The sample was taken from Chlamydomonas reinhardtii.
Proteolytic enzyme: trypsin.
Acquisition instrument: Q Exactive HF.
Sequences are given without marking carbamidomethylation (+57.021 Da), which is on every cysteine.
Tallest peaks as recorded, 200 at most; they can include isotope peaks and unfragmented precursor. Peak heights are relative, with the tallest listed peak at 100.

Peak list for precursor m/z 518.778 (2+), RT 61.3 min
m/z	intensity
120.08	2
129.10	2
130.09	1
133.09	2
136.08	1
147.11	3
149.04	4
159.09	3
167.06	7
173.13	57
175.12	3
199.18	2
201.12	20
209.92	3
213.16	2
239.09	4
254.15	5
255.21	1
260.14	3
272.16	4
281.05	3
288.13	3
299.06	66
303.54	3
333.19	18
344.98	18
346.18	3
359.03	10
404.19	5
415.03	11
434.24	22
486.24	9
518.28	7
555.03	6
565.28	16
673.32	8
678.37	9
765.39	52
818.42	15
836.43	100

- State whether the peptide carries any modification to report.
  No, none to report.

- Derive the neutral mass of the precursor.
  1035.541 Da, from (m/z − 1.00728) × 2.

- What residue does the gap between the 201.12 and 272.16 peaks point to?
  The step is 71.04; alanine (A) has residue mass 71.04 and matches it.

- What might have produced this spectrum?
  #1 SLASLMTWK | confident

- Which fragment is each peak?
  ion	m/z
y1-H2O	129.10
y1-NH3	130.09
y1	147.11
Imm-W	159.09
a2	173.13
b2	201.12
b3-H2O	254.15
TW-CO internal	260.14
b3	272.16
TW internal	288.13
y2	333.19
LMT internal	346.18
y3	434.24
y4	565.28
y5	678.37
y6	765.39
y7-H2O	818.42
y7	836.43